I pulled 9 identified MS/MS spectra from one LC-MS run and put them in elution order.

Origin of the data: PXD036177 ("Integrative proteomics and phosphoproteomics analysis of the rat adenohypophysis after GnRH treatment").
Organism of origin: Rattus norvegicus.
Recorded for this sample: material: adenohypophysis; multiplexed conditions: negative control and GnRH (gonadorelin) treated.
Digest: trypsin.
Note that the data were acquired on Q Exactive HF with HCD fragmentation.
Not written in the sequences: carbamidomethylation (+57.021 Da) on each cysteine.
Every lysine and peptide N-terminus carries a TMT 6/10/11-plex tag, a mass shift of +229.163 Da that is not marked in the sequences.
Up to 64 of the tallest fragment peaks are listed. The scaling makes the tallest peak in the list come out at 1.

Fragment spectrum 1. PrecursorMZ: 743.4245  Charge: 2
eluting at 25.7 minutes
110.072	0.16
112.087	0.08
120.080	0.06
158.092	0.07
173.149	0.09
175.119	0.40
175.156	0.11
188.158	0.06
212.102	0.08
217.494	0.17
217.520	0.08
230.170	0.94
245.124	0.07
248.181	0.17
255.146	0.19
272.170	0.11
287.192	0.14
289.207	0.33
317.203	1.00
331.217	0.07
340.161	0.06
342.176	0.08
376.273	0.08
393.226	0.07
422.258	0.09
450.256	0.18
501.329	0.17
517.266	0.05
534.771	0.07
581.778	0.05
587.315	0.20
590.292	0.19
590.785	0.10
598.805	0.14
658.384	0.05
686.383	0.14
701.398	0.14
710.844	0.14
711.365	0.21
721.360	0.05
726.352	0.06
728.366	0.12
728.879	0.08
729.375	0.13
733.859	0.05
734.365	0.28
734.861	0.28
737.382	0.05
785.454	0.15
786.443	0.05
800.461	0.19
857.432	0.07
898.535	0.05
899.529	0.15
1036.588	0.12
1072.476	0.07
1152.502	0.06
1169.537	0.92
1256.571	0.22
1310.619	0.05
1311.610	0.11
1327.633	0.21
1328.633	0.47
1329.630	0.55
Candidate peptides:
- GYHVVLASASPR (0.99)
Chemical formula: C64[13C]4H109N18[15N]O18
Species: Rattus norvegicus
Measured neutral mass: 1484.834 Da
Peak assignments: H immonium 110.072; R-17 immonium 112.087; y1-17 158.092; y1 175.119; whole tag 230.170; y2-17 255.146; y2 272.170; b1 287.192; y3-17 342.176; a2 422.258; b2 450.256; y5 517.266; b3 587.315; a4 658.384; b4 686.383; y7 701.398; b5 785.454; y8 800.461; b6 898.535; y9 899.529; y10 1036.588

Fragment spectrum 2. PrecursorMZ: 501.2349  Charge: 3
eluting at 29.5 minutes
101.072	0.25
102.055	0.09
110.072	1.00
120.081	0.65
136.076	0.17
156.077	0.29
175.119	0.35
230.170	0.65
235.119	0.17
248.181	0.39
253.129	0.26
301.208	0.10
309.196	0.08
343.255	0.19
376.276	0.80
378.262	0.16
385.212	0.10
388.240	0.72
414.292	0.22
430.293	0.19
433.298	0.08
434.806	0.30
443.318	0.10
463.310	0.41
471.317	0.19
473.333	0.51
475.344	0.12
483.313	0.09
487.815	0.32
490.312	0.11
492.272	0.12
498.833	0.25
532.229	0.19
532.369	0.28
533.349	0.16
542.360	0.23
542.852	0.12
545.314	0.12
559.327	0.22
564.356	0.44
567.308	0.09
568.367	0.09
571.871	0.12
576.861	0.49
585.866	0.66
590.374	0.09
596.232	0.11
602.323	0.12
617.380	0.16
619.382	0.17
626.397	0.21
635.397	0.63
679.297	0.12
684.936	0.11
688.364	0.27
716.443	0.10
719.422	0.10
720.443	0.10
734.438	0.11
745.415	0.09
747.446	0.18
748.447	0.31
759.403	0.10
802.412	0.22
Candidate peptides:
- WGSQAFCNM[+15.9949]R (0.90)
Chemical formula: C61[13C]4H97N18[15N]O18S2
Species: Rattus norvegicus
Measured neutral mass: 1500.683 Da
Peak assignments: Q immonium 101.072; F immonium 120.081; y1 175.119; whole tag 230.170; y4-64 532.229; y4 596.232; y5-64 679.297; b4 688.364; b5 759.403

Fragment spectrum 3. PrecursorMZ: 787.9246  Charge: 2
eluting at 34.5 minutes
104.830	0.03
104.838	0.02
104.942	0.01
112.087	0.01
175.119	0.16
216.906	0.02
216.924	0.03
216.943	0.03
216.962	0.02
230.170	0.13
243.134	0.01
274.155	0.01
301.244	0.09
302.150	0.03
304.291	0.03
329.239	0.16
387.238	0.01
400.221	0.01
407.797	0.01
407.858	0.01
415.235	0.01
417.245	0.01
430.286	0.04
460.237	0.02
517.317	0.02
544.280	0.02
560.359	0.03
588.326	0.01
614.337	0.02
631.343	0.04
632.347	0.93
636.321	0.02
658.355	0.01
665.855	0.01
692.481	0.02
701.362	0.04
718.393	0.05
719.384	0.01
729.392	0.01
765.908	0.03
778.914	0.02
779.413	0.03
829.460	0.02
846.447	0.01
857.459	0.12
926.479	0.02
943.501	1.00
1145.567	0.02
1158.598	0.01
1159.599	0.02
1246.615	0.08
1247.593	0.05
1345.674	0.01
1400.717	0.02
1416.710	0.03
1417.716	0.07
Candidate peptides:
- VTSDPQPGFLER (0.99)
Chemical formula: C67[13C]4H112N17[15N]O22
Species: Rattus norvegicus
Measured neutral mass: 1573.835 Da
Peak assignments: R-17 immonium 112.087; y1 175.119; whole tag 230.170; int. LE 243.134; a1 301.244; int. PGF 302.150; b1 329.239; y3-17 400.221; int. PGFL 415.235; y3 417.245; b2 430.286; b3 517.317; int. PGFLE 544.280; b4-18 614.337; b4 632.347; y6-17 701.362; y6 718.393; b5 729.392; parent-18^2+ 778.914; parent-17^2+ 779.413; a6 829.460; y7 846.447; b6 857.459; y8-17 926.479; y8 943.501; y10 1145.567; b9 1158.598; y11 1246.615; b11 1400.717

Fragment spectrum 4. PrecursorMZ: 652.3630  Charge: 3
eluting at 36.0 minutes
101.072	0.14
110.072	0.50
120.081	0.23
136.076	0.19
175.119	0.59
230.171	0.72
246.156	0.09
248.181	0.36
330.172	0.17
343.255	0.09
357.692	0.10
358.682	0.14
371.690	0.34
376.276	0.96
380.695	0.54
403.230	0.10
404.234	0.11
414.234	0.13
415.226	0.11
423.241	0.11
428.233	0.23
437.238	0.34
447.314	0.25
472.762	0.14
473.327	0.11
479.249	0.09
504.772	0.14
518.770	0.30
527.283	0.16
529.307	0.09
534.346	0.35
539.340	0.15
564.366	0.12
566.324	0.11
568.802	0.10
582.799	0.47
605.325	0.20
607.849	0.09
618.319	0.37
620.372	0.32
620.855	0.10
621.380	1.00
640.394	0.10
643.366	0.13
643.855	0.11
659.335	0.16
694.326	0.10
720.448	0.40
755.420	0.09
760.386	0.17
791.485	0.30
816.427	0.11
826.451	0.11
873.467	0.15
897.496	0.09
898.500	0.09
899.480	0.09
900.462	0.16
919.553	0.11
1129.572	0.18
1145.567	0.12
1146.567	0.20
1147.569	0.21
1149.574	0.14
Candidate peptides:
- EYHTLYQAVSSAK (0.99)
Chemical formula: C83[13C]8H141N19[15N]2O26
Species: Rattus norvegicus
Measured neutral mass: 1954.067 Da
Peak assignments: Q immonium 101.072; H immonium 110.072; Y immonium 136.076; whole tag 230.171; b3^2+ 330.172; b4-18^2+ 371.690; y1 376.276; b4^2+ 380.695; b5-18^2+ 428.233; b5^2+ 437.238; y2 447.314; b6^2+ 518.770; y3 534.346; b7^2+ 582.799; b8^2+ 618.319; y4 621.380; b3 659.335; y5 720.448; b4 760.386; y6 791.485; b5 873.467; b7-17 1147.569

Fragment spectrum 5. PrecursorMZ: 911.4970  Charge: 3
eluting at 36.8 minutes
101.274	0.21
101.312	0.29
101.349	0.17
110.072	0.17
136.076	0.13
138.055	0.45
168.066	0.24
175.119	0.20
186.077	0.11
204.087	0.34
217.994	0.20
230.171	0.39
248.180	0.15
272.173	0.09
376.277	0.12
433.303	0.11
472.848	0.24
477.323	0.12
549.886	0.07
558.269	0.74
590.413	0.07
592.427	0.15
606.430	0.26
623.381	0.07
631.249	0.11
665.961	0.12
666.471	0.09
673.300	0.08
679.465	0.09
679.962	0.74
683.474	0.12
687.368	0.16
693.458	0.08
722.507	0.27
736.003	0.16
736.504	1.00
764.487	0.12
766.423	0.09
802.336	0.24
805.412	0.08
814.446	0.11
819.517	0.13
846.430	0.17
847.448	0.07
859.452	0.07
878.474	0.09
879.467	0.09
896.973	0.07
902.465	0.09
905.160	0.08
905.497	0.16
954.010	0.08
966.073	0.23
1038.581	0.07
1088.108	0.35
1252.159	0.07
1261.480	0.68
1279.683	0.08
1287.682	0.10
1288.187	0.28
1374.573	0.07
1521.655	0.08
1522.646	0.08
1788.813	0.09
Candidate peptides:
- KKPGIFIPSCDEDGYYR (0.99)
Chemical formula: C116[13C]12H197N26[15N]3O34S
Species: Rattus norvegicus
Measured neutral mass: 2731.469 Da
Peak assignments: Y immonium 136.076; y1 175.119; whole tag 230.171; b2^2+ 472.848; b4^2+ 549.886; y4 558.269; b5^2+ 606.430; y10^2+ 631.249; y5 673.300; b6^2+ 679.962; b7^2+ 736.504; y6 802.336; parent-18^3+ 905.497; b11^2+ 966.073; b13^2+ 1088.108; y10 1261.480; b16^2+ 1279.683; y11 1374.573; y12 1521.655; y12 iso1 1522.646; y15 1788.813

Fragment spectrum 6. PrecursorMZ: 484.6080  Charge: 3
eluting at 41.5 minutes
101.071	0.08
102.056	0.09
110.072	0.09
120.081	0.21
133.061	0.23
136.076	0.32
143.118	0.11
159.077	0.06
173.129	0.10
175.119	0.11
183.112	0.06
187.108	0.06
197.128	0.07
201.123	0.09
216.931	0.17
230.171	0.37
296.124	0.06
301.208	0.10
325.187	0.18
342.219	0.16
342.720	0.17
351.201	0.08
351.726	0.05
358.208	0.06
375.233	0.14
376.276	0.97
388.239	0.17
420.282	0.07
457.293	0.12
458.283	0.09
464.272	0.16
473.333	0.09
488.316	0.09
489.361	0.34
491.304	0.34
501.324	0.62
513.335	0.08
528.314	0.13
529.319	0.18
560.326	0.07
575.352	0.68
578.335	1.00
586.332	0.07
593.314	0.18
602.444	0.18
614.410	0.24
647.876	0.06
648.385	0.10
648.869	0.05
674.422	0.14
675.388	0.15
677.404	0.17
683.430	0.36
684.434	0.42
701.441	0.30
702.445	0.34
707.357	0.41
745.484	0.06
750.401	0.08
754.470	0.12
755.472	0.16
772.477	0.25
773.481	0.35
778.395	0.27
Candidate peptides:
- AYENAVSILSR (0.99)
Chemical formula: C61[13C]4H107N16[15N]O20
Species: Rattus norvegicus
Measured neutral mass: 1450.802 Da
Peak assignments: E immonium 102.056; Y immonium 136.076; y1 175.119; whole tag 230.171; b1 301.208; y3-17 358.208; y3 375.233; b2 464.272; y4 488.316; y5 575.352; b3 593.314; y6 674.422; b4 707.357; a5 750.401; b5 778.395

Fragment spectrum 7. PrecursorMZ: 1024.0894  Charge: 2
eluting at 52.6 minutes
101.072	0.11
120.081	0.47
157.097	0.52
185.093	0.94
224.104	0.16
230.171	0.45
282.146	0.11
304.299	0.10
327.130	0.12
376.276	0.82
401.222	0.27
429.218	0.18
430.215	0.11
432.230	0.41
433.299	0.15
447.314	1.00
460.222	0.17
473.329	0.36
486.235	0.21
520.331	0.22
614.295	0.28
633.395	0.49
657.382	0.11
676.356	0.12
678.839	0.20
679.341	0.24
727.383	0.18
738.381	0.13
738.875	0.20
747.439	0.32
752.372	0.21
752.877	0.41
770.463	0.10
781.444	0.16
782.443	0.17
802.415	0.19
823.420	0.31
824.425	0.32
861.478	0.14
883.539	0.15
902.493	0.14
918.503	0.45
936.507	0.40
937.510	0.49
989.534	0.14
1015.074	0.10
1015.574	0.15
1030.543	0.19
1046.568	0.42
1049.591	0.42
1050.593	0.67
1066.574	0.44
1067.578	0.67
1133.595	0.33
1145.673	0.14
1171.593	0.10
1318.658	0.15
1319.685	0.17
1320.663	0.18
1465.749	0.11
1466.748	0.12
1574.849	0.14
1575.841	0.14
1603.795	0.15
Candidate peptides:
- GLQEILYVWNEPK (0.90)
Chemical formula: C91[13C]8H153N19[15N]2O25
Species: Rattus norvegicus
Measured neutral mass: 2046.164 Da
Peak assignments: Q immonium 101.072; whole tag 230.171; y1 376.276; y2 473.329; b4 657.382; b5 770.463; b6 883.539; y5 902.493; parent-18^2+ 1015.074; parent-17^2+ 1015.574; b8 1145.673; b11 1574.849; b11 iso1 1575.841
Another precursor seems to contribute: SDPFFILPSFQSESSTPSTGGFSGK (3+), giving b2 432.230; y2 433.299; y3 520.331; b4 676.356; y6 781.444; b5 823.420; b6 936.507; b7 1049.591; y9 1066.574

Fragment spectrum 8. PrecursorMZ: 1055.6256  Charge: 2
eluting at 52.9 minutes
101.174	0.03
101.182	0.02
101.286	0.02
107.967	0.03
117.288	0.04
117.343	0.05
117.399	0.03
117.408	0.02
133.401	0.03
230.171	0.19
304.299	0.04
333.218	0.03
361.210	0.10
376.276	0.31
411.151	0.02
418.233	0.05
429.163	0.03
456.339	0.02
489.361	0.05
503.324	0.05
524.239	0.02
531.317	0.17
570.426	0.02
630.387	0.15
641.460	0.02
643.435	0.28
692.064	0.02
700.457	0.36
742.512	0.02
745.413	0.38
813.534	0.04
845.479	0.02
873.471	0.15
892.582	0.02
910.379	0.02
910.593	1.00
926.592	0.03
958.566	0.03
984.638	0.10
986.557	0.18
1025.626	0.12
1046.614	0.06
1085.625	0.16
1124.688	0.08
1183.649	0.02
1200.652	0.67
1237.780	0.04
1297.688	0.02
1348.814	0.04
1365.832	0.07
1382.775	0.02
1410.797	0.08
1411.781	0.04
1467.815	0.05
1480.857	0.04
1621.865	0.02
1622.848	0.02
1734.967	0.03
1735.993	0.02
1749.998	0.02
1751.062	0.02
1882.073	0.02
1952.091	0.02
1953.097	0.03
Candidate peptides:
- MGLVDQLVDPLGPGIK (0.99)
Chemical formula: C90[13C]8H166N20[15N]2O26S
Species: Rattus norvegicus
Measured neutral mass: 2109.237 Da
Peak assignments: whole tag 230.171; a1 333.218; b1 361.210; y1 376.276; b2 418.233; y2 489.361; a3 503.324; b3 531.317; b4 630.387; y4 643.435; y5 700.457; b5 745.413; y6 813.534; a6 845.479; b6 873.471; y7 910.593; a7 958.566; b7 986.557; y8 1025.626; parent-18^2+ 1046.614; b8 1085.625; y9 1124.688; b9 1200.652; y10 1237.780; y11-17 1348.814; y11 1365.832; b11 1410.797; b12 1467.815; y12 1480.857; b15 1734.967

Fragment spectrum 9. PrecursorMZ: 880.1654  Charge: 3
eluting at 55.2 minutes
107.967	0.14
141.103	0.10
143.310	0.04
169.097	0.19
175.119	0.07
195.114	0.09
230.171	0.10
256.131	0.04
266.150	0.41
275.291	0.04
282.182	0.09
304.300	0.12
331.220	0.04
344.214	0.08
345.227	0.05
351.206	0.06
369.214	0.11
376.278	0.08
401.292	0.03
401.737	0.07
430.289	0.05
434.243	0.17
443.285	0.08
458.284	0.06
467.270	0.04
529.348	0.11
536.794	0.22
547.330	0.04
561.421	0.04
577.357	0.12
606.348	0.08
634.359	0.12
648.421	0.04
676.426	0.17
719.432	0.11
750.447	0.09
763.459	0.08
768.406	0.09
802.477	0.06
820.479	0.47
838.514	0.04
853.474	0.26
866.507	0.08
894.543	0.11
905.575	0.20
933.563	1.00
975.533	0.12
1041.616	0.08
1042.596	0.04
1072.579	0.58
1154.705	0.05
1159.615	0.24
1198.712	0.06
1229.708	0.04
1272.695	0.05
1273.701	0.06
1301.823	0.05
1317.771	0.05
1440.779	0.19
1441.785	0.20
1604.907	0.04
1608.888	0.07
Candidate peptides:
- TVFVSGLPPAPALSPPSFDLAGLR (0.99)
Chemical formula: C121[13C]4H197N28[15N]O33
Species: Rattus norvegicus
Measured neutral mass: 2637.474 Da
Peak assignments: int. PA-28 141.103; int. PA 169.097; y1 175.119; int. PP 195.114; whole tag 230.171; int. PPA 266.150; int. PAL 282.182; b1 331.220; y3 345.227; int. PALS 369.214; b2 430.289; int. PPAPA 434.243; y5 529.348; y10^2+ 536.794; int. PPAPAL 547.330; b3 577.357; b4 676.426; b5 763.459; b6-18 802.477; b6 820.479; y17^2+ 853.474; a7 905.575; b7 933.563; y9 975.533; y10 1072.579; y11 1159.615; b10 1198.712; y12 1272.695; y12 iso1 1273.701; y14 1440.779; y14 iso1 1441.785; y16 1608.888